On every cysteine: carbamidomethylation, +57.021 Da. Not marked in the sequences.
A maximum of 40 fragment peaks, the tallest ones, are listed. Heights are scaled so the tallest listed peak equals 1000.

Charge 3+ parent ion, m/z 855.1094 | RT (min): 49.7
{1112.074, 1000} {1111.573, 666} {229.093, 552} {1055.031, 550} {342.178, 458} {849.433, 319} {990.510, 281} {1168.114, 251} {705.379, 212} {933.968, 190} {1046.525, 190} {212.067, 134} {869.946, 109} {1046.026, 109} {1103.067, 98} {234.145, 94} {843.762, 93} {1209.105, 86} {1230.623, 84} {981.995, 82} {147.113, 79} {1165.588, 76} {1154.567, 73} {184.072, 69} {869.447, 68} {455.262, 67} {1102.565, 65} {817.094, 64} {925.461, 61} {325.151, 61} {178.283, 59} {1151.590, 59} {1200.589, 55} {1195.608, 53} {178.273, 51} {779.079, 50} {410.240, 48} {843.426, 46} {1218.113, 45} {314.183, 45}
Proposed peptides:
1. NNLLEIEVNDLRERFSAASSASK (confidence 0.90)
PTMs: none | Theoretical neutral mass: 2562.3038 Da | Error: +1.0 ppm | Explained intensity: 91% | From protein: M-phase phosphoprotein 9 (MPHOSPH9, Q99550) | Location: 668-690 | Taxon: Homo sapiens | Neutral mass: 2562.306 Da
Ion assignments: 147.113 (y1) | 212.067 (b2-NH3) | 229.093 (b2) | 234.145 (y2) | 314.183 (a3) | 325.151 (b3-NH3) | 342.178 (b3) | 455.262 (b4) | 705.379 (y13++) | 779.079 (y21+++) | 817.094 (y22+++) | 849.433 (p-NH3+++) | 869.447 (y16++) | 869.946 (y16++ M+1) | 925.461 (y17-NH3++) | 933.968 (y17++) | 981.995 (y18-NH3++) | 990.510 (y18++) | 1046.026 (y19-H2O++) | 1046.525 (y19-NH3++) | 1055.031 (y19++) | 1102.565 (y20-H2O++) | 1103.067 (y20-NH3++) | 1111.573 (y20++) | 1112.074 (y20++ M+1) | 1154.567 (b10) | 1165.588 (b21++) | 1168.114 (y21++) | 1200.589 (b22-NH3++) | 1209.105 (b22++)

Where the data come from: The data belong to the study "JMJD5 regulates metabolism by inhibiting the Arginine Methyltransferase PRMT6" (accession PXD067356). Species listed for the study: Homo sapiens and Mus musculus. Conditions of this sample: genotype: JMJD5 wild type. Protease used: trypsin. The spectra come from Orbitrap Fusion Lumos, and fragmentation was by HCD.